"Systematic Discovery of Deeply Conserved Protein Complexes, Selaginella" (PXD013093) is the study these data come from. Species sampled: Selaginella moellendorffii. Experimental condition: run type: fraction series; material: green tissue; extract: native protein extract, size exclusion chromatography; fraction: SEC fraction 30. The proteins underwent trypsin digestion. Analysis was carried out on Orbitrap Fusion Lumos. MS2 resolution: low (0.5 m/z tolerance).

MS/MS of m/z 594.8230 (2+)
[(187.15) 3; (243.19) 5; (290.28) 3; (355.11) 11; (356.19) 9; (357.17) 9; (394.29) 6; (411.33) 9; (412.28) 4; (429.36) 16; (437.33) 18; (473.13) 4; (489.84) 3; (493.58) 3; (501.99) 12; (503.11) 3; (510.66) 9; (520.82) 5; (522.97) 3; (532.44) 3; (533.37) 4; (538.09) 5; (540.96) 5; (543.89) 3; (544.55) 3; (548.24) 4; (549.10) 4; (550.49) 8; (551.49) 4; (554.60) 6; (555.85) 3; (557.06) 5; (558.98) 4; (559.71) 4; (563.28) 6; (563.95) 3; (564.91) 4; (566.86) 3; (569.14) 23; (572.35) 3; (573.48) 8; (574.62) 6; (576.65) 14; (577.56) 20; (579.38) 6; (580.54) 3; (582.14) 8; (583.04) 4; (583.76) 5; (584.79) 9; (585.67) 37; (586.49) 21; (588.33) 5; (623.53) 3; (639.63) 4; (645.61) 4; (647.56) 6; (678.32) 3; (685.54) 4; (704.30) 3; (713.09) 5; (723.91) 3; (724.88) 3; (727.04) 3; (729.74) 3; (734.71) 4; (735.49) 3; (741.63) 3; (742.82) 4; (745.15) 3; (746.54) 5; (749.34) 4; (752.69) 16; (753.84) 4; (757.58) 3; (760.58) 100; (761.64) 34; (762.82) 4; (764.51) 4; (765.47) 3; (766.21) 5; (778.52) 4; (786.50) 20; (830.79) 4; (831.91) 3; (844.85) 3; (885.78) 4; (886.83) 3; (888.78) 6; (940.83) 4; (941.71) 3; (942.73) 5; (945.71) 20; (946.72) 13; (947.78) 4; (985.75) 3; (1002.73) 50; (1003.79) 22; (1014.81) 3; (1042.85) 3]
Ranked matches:
  SVGGQPIIFDR [99%]
Calculated mass: 1187.6299 Da | Intensity explained: 45% | Backbone bonds with an ion: 6 of 10 | Residues the ladder does not order: S1-V2, G4-Q5, P6-I7, D10-R11
Labelled peaks: y2 at 290.28; b5-H2O at 411.33; b5 at 429.36; y3 at 437.33; y9²⁺ at 501.99; y4-H2O at 532.44; y4 at 550.49; precursor-H2O²⁺ at 585.67; y5-H2O at 645.61; b8 at 752.69; b8 iso1 at 753.84; y6 at 760.58; y6 iso1 at 761.64; y8 at 945.71; y8 iso1 at 946.72; y9 at 1002.73; y9 iso1 at 1003.79